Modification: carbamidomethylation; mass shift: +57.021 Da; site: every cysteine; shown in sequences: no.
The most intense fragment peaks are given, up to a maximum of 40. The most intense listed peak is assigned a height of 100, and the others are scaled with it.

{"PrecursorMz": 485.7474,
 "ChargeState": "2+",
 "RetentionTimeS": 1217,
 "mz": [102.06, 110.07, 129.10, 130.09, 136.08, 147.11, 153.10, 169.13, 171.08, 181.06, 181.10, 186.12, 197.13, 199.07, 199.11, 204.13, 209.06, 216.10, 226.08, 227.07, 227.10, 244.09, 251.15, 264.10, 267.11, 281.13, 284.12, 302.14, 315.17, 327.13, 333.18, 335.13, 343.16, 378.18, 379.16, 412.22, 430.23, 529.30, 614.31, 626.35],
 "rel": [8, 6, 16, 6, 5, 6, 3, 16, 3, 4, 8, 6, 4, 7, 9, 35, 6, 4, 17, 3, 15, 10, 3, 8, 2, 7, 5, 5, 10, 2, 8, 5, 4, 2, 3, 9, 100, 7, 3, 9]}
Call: ENTPVPEGK
Certainty: 0.99
Competing matches: none
Monoisotopic mass: 969.4767 Da
Share of listed intensity explained: 81%
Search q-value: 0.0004
Stretches of unproven order: E1-N2
Ion assignments: 102.06 (a_1); 129.10 (y_1-H2O); 130.09 (y_1-NH3); 147.11 (y_1); 169.13 (int PV-CO); 181.10 (int TP-H2O); 186.12 (y_2-H2O); 197.13 (int PV); 199.11 (int TP); 204.13 (y_2); 216.10 (a_2); 226.08 (b_2-H2O); 227.07 (b_2-NH3); 227.10 (int PE); 244.09 (b_2); 284.12 (int PEG); 315.17 (y_3-H2O); 327.13 (b_3-H2O); 333.18 (y_3); 412.22 (y_4-H2O); 430.23 (y_4); 529.30 (y_5); 626.35 (y_6)

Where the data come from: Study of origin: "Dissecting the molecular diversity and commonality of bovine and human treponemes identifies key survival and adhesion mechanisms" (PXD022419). Experimental condition: organism: Treponema sp. T19; material: cell pellet. Protease used: trypsin. The measurements were made on Q Exactive.